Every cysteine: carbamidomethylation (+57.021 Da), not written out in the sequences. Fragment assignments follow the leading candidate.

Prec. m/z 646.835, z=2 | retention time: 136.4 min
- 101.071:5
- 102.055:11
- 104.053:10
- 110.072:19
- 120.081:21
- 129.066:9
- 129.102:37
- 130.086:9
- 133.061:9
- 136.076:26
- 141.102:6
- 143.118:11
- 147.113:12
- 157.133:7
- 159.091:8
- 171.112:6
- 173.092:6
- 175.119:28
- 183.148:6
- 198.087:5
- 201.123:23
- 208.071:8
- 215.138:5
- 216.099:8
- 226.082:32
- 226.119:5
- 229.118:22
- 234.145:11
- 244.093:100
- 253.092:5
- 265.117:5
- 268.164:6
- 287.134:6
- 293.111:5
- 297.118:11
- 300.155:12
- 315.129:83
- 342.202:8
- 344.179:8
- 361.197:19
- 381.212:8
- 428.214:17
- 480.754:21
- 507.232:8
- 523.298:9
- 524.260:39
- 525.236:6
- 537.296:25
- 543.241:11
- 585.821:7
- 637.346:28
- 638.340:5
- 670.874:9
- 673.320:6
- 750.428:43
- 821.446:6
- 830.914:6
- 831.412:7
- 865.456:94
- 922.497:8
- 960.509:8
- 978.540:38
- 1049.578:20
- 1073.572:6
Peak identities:
| m/z | ion |
|---|---|
| 175.119 | y1 |
| 361.197 | y2 |
| 524.260 | y3 |
| 637.346 | y4 |
| 750.428 | y5 |
| 865.456 | y6 |
| 978.540 | y7 |
| 1049.578 | y8 |
| 244.093 | b2 |
| 315.129 | b3 |
| 428.214 | b4 |
| 543.241 | b5 |
| 507.232 | y3-NH3 |
| 226.082 | b2-H2O |
| 297.118 | b3-H2O |
| 216.099 | a2 |
| 287.134 | a3 |
| 201.123 | int(ID-CO) |
| 229.118 | int(ID) |
| 300.155 | int(AID) |
| 342.202 | int(IDL) |
| 101.071 | immonium Q |
| 136.076 | immonium Y |
| 159.091 | immonium W |
Putative peptide: [Formyl]-SQAIDLLYWR, 0.85; or S[Formyl]QAIDLLYWR, 0.05
Mods: formylation on the N-terminus; Monoisotopic mass: 1291.6561 Da; Share of listed intensity explained: 65%; Bond coverage: 8 of 9; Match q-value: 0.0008; Protein: Reticulon (Rtn1, A3QM89); Residues the ladder does not order: S1-Q2

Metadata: This one is from Mus musculus. Sample conditions: genotype: wild type; material: forebrain; extract: integral membrane fraction (carbonate-extracted); time: adult. The proteins underwent trypsin digestion.